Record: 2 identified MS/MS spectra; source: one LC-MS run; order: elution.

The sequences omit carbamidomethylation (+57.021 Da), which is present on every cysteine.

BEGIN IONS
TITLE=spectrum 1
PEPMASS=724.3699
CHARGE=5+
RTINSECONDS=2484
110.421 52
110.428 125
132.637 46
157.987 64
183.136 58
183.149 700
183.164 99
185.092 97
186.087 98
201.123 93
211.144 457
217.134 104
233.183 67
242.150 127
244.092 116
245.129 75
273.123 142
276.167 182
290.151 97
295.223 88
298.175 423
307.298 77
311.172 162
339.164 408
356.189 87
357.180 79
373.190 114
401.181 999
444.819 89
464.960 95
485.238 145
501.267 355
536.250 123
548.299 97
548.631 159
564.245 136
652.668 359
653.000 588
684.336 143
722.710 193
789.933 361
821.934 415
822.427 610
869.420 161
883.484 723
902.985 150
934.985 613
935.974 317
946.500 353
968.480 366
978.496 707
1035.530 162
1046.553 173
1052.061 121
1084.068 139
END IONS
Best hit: ENLQPQSSGVQGQVPISPEPLQRPEM(ox)LKEETR
P(correct): 90%
Close rivals: none in contention
Protein: CUE domain-containing protein 2 (CUEDC2, Q9H467)
Protein positions: 94-125
Ion assignments: b2 = 244.092; y2 = 276.167; int. PIS = 298.175; b3-H2O = 339.164; b3 = 357.180; b4 = 485.238; y13(3+) = 548.299; y13(3+)+i = 548.631; y16(3+) = 652.668; y16(3+)+i = 653.000; y18(3+) = 722.710; y13-CH4SO(2+) = 789.933; y13(2+) = 821.934; y15-CH4SO(2+) = 902.985; y15(2+) = 934.985; y16-CH4SO(2+) = 946.500; y16(2+) = 978.496

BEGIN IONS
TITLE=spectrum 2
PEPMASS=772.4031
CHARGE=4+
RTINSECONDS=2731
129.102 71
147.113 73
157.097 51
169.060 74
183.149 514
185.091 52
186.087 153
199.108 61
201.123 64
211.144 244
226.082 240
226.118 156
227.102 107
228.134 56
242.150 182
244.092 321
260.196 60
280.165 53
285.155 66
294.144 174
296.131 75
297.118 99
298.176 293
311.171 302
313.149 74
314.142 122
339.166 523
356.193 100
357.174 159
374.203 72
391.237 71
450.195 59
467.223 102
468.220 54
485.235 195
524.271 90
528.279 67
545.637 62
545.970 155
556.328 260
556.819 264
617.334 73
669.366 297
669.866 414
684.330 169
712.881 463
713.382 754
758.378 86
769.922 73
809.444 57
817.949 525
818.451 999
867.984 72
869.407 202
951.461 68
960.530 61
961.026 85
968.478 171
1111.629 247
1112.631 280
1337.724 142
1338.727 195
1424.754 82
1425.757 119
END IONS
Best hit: ENLQPQSSGVQGQVPISPEPLQRPEMLK
P(correct): 90%
Close rivals: none in contention
Protein: CUE domain-containing protein 2 (CUEDC2, Q9H467)
Protein positions: 94-121
Ion assignments: y1-H2O = 129.102; y1 = 147.113; b2-H2O = 226.082; b2 = 244.092; y2 = 260.196; int. PIS-H2O = 280.165; int. GVQ = 285.155; int. PIS = 298.176; int. PQS = 313.149; b3-H2O = 339.166; int. NLQ = 356.193; b3 = 357.174; y3 = 391.237; b4-H2O = 467.223; b4 = 485.235; int. PISPE = 524.271; y14(3+) = 545.637; y5 = 617.334; y11(2+) = 669.366; y11(2+)+i = 669.866; y12(2+) = 712.881; y12(2+)+i = 713.382; y14-NH3(2+) = 809.444; y14(2+) = 817.949; y14(2+)+i = 818.451; y9 = 1111.629; y9+i = 1112.631; y11 = 1337.724; y11+i = 1338.727; y12 = 1424.754; y12+i = 1425.757

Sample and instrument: Organism: Homo sapiens. For digestion, trypsin was used. Dissociation method: HCD.